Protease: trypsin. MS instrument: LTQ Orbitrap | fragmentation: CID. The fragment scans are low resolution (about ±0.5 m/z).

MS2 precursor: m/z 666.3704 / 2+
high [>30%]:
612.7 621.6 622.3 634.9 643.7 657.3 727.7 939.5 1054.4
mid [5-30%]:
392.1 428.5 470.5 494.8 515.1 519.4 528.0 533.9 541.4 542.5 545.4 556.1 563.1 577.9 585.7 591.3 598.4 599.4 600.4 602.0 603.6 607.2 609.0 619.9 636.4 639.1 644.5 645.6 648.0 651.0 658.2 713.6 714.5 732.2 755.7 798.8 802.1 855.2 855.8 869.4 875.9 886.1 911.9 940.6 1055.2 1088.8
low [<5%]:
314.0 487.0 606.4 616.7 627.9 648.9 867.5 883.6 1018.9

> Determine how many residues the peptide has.
12 amino acid residues.

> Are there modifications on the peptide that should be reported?
The answer is no.

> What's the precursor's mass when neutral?
1330.726 Da, calculated as (m/z − 1.00728) × 2.

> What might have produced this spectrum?
  ELAYKGEIPGVR (very high)

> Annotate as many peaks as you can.
* 428.5 = y4
* 541.4 = y5
* 542.5 = y5 isotope
* 602.0 = y11^2
* 645.6 = b6-NH3
* 657.3 = parent-H2O^2
* 727.7 = y7
* 855.8 = y8
* 1018.9 = y9

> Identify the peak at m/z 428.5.
The m/z 428.5 peak is y4, meaning the last 4 residues (PGVR), charge 1+.

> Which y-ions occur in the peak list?
y4, y5, y7, y8, y9 and y11.